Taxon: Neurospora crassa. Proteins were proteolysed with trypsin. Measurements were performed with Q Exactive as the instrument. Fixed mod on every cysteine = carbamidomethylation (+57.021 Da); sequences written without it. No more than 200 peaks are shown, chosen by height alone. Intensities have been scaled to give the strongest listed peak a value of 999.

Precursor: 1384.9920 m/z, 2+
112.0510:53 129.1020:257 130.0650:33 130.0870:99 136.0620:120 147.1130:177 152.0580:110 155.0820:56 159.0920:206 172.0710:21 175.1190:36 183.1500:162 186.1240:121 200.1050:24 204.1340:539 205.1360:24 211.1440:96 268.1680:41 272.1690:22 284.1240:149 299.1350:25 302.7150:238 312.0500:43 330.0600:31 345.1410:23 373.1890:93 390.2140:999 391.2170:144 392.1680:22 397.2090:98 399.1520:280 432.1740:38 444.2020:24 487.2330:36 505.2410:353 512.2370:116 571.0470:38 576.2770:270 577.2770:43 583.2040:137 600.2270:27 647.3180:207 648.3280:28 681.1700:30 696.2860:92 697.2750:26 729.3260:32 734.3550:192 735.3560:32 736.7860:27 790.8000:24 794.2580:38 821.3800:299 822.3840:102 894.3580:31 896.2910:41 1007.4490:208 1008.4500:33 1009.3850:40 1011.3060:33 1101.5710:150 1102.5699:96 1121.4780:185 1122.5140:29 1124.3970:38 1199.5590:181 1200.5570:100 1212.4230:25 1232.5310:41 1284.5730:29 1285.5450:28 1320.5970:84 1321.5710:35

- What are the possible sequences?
  1) LPGEDS[Phospho]DS[Phospho]EDDEAQNGESSAADWGK: very strong

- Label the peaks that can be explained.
  y3 (390.2140), y2 (204.1340), y4 (505.2410), y8 (821.3800), internal PGED (399.1520), y5 (576.2770), y1-H2O (129.1020), y10 (1007.4490), y6 (647.3180), imm(W) (159.0920), y7 (734.3550), y11 (1121.4780), y1 (147.1130), a2 (183.1500), internal PGE (284.1240), y3 13C (391.2170), y2-H2O (186.1240), b5 (512.2370), y8 13C (822.3840), y1-NH3 (130.0870), b4 (397.2090), b2 (211.1440), y3-NH3 (373.1890), b7-H3PO4 (696.2860), y13 (1320.5970), internal PG (155.0820), y5 13C (577.2770), y12-NH3 (1232.5310), b3 (268.1680), b7 (794.2580), y4-H2O (487.2330), y10 13C (1008.4500), y7 13C (735.3560), internal AQ (200.1050), y2 13C (205.1360), internal SAAD (345.1410), internal NG (172.0710)

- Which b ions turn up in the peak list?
  b2, b3, b4, b5 and b7.

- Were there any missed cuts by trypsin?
  Count: 0.

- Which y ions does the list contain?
  y1, y2, y3, y4, y5, y6, y7, y8, y10, y11 and y13.

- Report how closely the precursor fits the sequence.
  Calculated m/z: 1384.9897; error: +1.7 ppm.